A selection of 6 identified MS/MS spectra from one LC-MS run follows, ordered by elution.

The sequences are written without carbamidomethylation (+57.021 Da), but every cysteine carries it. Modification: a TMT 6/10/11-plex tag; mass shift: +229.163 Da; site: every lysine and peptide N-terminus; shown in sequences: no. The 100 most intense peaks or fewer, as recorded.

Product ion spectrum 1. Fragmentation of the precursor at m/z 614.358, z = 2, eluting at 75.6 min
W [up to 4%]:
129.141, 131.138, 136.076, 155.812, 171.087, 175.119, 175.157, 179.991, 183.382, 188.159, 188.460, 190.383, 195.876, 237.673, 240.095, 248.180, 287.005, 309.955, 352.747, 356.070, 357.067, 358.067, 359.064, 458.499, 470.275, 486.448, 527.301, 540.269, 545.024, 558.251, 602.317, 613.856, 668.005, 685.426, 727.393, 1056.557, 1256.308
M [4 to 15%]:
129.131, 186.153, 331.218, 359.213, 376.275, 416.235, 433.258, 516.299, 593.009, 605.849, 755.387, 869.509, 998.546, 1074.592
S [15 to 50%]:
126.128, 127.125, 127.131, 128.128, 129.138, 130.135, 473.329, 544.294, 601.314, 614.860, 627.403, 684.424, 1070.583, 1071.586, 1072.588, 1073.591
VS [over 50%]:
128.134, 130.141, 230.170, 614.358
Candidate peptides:
1. EGQGPGPK: 99%
Modified residues: only the fixed ones
Intensity explained: 79%
Source protein: Procollagen C-endopeptidase enhancer 1 (PCOLCE, Q15113)
Location: 280-287
Organism: Homo sapiens
Neutral mass: 1226.701 Da
Fragment matches:
parent^2+: 614.358
tag reporter: 130.141
whole tag: 230.170
tag reporter: 128.134
parent^2+ M+1: 614.860
tag reporter: 127.131
tag reporter: 128.128
tag reporter: 127.125
y4: 627.403
y5: 684.424
y2: 473.329
b3: 544.294
b4: 601.314
tag reporter: 130.135
tag reporter: 126.128
tag reporter: 129.138
a3: 516.299
b1: 359.213
a1: 331.218
tag reporter: 129.131
parent-17^2+: 605.849
b2: 416.235
b6: 755.387
y7: 869.509
y1: 376.275
tag reporter: 131.138
y5 M+1: 685.426
a6: 727.393
b4 M+1: 602.317
tag reporter: 129.141

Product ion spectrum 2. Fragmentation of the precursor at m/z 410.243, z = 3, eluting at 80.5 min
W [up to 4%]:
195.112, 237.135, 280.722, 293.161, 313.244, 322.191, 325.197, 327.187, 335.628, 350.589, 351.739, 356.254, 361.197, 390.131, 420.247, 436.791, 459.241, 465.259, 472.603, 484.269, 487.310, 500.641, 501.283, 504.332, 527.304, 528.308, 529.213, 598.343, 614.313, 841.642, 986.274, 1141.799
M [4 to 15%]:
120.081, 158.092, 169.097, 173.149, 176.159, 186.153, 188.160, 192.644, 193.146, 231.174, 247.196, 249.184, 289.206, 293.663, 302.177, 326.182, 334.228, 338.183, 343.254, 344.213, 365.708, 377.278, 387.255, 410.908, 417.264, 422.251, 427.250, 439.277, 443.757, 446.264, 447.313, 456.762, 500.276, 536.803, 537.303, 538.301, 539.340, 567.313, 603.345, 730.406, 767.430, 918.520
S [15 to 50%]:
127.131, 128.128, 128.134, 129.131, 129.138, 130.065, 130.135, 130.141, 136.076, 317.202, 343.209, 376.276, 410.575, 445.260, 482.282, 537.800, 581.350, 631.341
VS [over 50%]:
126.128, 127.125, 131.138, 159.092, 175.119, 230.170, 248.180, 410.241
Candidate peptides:
1. SQWVRPAR: 95%
Modified residues: only the fixed ones
Intensity explained: 68%
Source protein: Protein FAM83A (FAM83A, Q86UY5)
Location: 19-26
Organism: Homo sapiens
Neutral mass: 1227.707 Da
Fragment matches:
whole tag: 230.170
tag reporter: 127.125
y1: 175.119
tag reporter: 131.138
parent^3+: 410.241
tag reporter: 126.128
immonium W: 159.092
tag reporter: 127.131
tag reporter: 128.128
tag reporter: 128.134
tag reporter: 129.138
b2: 445.260
y3: 343.209
tag reporter: 130.135
tag reporter: 130.141
tag reporter: 129.131
parent^3+ M+1: 410.575
y4-17: 482.282
y5-17: 581.350
b3: 631.341
b1: 317.202
y3-17: 326.182
y1-17: 158.092
y6-17: 767.430
a1: 289.206
y7^2+: 456.762
a2: 417.264
y3 M+1: 344.213
whole tag M+1: 231.174
b2 M+1: 446.264
parent^3+ M+2: 410.908
b5^2+: 443.757
a3: 603.345
b2-18: 427.250
b4: 730.406
y3-17 M+1: 327.187
y3-18: 325.197
b3-17: 614.313

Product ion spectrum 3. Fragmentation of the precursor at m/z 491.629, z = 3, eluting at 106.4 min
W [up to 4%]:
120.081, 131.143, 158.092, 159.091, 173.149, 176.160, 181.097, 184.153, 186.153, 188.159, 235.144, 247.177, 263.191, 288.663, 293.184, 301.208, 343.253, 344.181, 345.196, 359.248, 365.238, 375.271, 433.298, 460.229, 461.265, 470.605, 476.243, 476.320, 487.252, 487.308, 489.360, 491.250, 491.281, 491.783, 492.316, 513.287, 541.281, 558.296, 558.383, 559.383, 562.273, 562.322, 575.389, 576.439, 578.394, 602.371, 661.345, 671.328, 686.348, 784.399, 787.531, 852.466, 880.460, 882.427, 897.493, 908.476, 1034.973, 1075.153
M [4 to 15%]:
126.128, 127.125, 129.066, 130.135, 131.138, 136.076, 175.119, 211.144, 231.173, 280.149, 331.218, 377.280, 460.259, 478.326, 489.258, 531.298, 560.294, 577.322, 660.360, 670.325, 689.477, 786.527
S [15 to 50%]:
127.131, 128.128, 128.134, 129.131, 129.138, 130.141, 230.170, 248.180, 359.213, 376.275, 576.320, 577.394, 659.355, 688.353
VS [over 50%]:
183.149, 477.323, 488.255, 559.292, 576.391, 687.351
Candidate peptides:
1. EEAQPIVTK: 99%
Modified residues: only the fixed ones
Intensity explained: 85%
Source protein: Heterogeneous nuclear ribonucleoprotein U-like protein 2 (HNRNPUL2, Q1KMD3)
Location: 616-624
Organism: Homo sapiens
Neutral mass: 1471.865 Da
Fragment matches:
b4: 687.351
y3: 576.391
y2: 477.323
b3: 559.292
b2: 488.255
internal-PI-28: 183.149
whole tag: 230.170
y1: 376.275
tag reporter: 127.131
tag reporter: 129.138
tag reporter: 128.128
tag reporter: 128.134
a4: 659.355
b4 M+1: 688.353
tag reporter: 130.141
tag reporter: 129.131
y3 M+1: 577.394
b1: 359.213
tag reporter: 131.138
tag reporter: 130.135
b3 M+1: 560.294
y2 M+1: 478.326
tag reporter: 126.128
a3: 531.298
internal-PI: 211.144
tag reporter: 127.125
y5: 786.527
a2: 460.259
b2 M+1: 489.258
y1 M+1: 377.280
a4 M+1: 660.360
a1: 331.218
y4: 689.477
b4-17: 670.325
whole tag M+1: 231.173
b3-18: 541.281
internal-PI-28 M+1: 184.153
y3-18: 558.383
y1-17: 359.248
b5: 784.399
b6: 897.493
y5 M+1: 787.531
b4-17 M+1: 671.328
y3 M+2: 578.394
a2 M+1: 461.265
tag reporter: 131.143
y3-18 M+1: 559.383
b6-17: 880.460

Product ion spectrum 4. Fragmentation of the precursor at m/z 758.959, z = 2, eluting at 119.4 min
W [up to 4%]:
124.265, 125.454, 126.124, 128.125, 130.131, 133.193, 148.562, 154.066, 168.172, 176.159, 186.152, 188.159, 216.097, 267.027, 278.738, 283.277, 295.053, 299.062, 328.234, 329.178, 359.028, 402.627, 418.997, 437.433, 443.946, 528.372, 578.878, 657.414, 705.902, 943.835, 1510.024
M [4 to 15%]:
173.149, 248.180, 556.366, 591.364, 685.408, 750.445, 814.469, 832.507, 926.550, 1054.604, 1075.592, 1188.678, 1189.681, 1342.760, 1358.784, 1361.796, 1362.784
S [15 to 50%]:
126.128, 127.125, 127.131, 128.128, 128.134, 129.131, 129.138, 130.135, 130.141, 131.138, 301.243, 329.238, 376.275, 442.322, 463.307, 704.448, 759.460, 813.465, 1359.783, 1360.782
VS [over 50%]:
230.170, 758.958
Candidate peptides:
1. VLNEQLQSK: 99%
Modified residues: only the fixed ones
Intensity explained: 85%
Source protein: 5-azacytidine-induced protein 2 (AZI2, Q9H6S1)
Location: 123-131
Organism: Homo sapiens
Neutral mass: 1515.903 Da
Fragment matches:
parent^2+: 758.958
whole tag: 230.170
tag reporter: 128.134
parent^2+ M+1: 759.460
tag reporter: 129.138
tag reporter: 127.131
b1: 329.238
tag reporter: 126.128
tag reporter: 131.138
tag reporter: 129.131
tag reporter: 130.141
tag reporter: 128.128
a1: 301.243
tag reporter: 127.125
y2: 463.307
b5: 813.465
tag reporter: 130.135
y1: 376.275
b2: 442.322
y4: 704.448
y7: 1075.592
y3: 591.364
b4: 685.408
b3: 556.366
y8: 1188.678
b6: 926.550
parent-17^2+: 750.445
y5: 832.507
b7: 1054.604
y8 M+1: 1189.681
b5 M+1: 814.469
a4: 657.414
a3: 528.372
internal-QS: 216.097
tag reporter: 128.125
tag reporter: 126.124
tag reporter: 130.131

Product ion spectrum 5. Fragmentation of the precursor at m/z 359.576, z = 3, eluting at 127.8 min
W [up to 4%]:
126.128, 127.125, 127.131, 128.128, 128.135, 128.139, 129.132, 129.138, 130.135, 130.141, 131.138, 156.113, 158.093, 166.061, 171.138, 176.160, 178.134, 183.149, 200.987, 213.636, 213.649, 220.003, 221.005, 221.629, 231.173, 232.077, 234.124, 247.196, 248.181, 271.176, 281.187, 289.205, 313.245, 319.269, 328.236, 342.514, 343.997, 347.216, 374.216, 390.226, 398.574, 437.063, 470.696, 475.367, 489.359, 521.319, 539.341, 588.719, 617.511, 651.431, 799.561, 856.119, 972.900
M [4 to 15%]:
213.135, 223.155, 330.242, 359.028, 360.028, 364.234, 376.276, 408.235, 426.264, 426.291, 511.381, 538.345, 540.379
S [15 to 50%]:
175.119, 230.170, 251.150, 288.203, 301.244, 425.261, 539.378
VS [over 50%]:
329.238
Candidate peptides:
1. VPLLHLR: 99%
Modified residues: only the fixed ones
Intensity explained: 82%
Source protein: Rho GTPase-activating protein 32 (ARHGAP32, A7KAX9)
Location: 1392-1398
Organism: Homo sapiens
Neutral mass: 1075.706 Da
Fragment matches:
b1: 329.238
y3: 425.261
whole tag: 230.170
y2: 288.203
y1: 175.119
b3: 539.378
internal-LH: 251.150
a1: 301.244
y4: 538.345
b2: 426.291
b1 M+1: 330.242
a3: 511.381
y3^2+: 213.135
internal-LH-28: 223.155
y3-17: 408.235
b3 M+1: 540.379
y3 M+1: 426.264
internal-LLH: 364.234
tag reporter: 128.135
y2-17: 271.176
tag reporter: 129.132
tag reporter: 129.138
tag reporter: 127.131
y5: 651.431
y1-17: 158.093
tag reporter: 130.141
tag reporter: 130.135
y2 M+1: 289.205
y4-17: 521.319
tag reporter: 126.128
y3^2+ M+1: 213.636
tag reporter: 131.138
whole tag M+1: 231.173
tag reporter: 128.128
tag reporter: 127.125
tag reporter: 128.139

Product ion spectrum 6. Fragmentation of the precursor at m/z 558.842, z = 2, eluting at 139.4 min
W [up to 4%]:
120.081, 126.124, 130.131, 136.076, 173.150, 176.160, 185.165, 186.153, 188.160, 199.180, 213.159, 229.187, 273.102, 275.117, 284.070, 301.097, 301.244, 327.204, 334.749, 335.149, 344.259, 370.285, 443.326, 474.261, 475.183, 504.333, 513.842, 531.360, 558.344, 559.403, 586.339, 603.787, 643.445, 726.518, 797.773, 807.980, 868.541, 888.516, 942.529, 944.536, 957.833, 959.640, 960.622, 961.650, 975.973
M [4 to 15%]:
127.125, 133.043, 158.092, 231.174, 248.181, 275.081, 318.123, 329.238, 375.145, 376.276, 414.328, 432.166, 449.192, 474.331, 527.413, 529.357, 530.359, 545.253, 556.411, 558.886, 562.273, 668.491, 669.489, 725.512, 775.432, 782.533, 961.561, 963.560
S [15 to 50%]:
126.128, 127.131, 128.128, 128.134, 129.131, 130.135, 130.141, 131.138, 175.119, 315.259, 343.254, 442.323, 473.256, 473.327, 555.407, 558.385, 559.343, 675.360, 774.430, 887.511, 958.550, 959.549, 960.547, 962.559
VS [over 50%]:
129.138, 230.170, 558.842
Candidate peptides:
1. LVLIGGCR: 99%
Modified residues: only the fixed ones
Intensity explained: 73%
Source protein: GDP-Man:Man(3)GlcNAc(2)-PP-Dol alpha-1,2-mannosyltransferase (ALG11, Q2TAA5)
Location: 339-346
Organism: Homo sapiens
Neutral mass: 1115.669 Da
Fragment matches:
parent^2+: 558.842
whole tag: 230.170
tag reporter: 129.138
b3: 555.407
parent^2+ M+1: 559.343
b2: 442.323
b1: 343.254
tag reporter: 127.131
tag reporter: 130.135
tag reporter: 126.128
tag reporter: 130.141
tag reporter: 129.131
tag reporter: 128.128
tag reporter: 128.134
tag reporter: 131.138
y1: 175.119
y7: 774.430
a1: 315.259
y6: 675.360
tag reporter: 127.125
y4-17: 432.166
y2-17: 318.123
y4: 449.192
y1-17: 158.092
y5: 562.273
b4: 668.491
b5: 725.512
b6: 782.533
y7 M+1: 775.432
a2: 414.328
immonium C(cam): 133.043
a3: 527.413
b3 M+1: 556.411
internal-GGC: 275.081
whole tag M+1: 231.174
y3-17: 375.145
b4 M+1: 669.489
y5-17: 545.253
b2 M+1: 443.326
internal-VL: 213.159
b1 M+1: 344.259
internal-VL-28: 185.165
b5 M+1: 726.518
tag reporter: 130.131
y2: 335.149
tag reporter: 126.124

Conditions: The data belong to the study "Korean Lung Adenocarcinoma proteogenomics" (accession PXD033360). The sample is from Homo sapiens. The digest was prepared with trypsin. The fragmentation method was HCD, and the measurements were made on Q Exactive.